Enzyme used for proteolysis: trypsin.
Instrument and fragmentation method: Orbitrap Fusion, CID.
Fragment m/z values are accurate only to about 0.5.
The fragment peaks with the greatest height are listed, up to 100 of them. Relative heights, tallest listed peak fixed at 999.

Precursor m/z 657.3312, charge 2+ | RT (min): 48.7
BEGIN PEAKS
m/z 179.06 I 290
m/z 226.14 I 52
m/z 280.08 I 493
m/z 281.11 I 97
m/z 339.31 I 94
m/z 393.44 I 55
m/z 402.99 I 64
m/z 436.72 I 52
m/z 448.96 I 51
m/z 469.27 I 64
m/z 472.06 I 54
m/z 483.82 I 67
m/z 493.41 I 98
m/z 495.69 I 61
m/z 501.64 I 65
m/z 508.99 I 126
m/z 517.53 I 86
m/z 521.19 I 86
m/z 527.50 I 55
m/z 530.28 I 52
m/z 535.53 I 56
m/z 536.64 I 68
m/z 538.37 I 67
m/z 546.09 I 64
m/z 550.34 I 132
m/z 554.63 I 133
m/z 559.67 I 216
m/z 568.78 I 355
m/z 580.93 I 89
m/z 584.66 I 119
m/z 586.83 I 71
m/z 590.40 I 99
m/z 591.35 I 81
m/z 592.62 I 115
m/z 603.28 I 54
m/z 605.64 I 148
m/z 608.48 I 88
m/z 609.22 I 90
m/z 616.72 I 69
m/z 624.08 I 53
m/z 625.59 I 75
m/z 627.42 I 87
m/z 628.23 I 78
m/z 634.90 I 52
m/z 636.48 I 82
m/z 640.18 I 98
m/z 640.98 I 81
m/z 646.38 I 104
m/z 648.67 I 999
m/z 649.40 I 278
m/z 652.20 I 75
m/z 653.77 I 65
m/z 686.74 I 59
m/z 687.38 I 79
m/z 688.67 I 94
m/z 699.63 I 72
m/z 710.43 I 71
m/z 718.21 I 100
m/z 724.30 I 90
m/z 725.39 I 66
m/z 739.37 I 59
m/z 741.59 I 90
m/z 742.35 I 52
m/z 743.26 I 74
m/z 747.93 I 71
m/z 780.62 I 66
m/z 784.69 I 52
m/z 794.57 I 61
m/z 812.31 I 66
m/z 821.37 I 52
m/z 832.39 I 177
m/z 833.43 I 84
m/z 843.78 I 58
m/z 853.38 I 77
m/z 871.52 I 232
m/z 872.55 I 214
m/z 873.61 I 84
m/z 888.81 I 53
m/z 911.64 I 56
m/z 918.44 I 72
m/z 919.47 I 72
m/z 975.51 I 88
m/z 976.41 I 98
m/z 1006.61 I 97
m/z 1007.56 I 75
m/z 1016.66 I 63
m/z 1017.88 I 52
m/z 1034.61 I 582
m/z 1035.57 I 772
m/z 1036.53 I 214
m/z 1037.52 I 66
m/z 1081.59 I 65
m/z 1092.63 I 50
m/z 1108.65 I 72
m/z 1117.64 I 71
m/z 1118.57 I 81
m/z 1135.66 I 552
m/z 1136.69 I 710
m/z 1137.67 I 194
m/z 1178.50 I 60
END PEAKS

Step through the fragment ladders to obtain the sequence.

Neutral precursor mass: 1312.648 Da, from m/z 657.3312 at charge 2+.

y-ion series, C-terminus onward, starting at 19.018 (water plus a proton):
y1 179.06: +160.04 = C(+57.02)
y2 280.08: +101.02 = T
y4 530.28: +250.20 = a gap that could be H + L/I, or S + Y
y5 627.42: +97.14 = P
y6 724.30: +96.88 = P
y7 821.37: +97.07 = P
y8 918.44: +97.07 = P
y9 975.51: +57.07 = G
How far from the last y ion to MH+? 338.15 = residues not identified by this step

b ions, from the N-terminus, starting at a proton (1.007):
b2 226.14: +225.13 = a gap that could be K/Q + P
b3 339.31: +113.17 = L/I
b5 493.41: +154.10 = a gap that could be G + P
b6 590.40: +96.99 = P
b7 687.38: +96.98 = P
b9 871.52: +184.14 = a gap that could be A + L/I, or P + S
b10 1034.61: +163.09 = Y
b11 1135.66: +101.05 = T
From: last b ion; to: whole peptide (MH+ - H2O); difference: 159.98 = C(+57.02)

Across the two ladders, b 871.52 to the complement of y 530.28: 87.14 = S

What the steps support is [225.13 Da]LGPPPPSYTC(cam); they leave the rest open. Read L as L or I.

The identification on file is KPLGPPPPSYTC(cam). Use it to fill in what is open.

225.13: KP, 225.148 by calculation
Whole peptide: calculated 1312.649 Da, measured 1312.648.

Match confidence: 99%
Ion assignments: 179.06 y1, 226.14 b2, 280.08 y2, 339.31 b3, 493.41 b5, 530.28 y4, 568.78 b11(2+), 590.40 b6, 609.22 y5-H2O, 627.42 y5, 648.67 parent-H2O(2+), 687.38 b7, 724.30 y6, 821.37 y7, 871.52 b9, 918.44 y8, 975.51 y9, 1006.61 a10, 1016.66 b10-H2O, 1034.61 b10, 1117.64 b11-H2O, 1118.57 b11-NH3, 1135.66 b11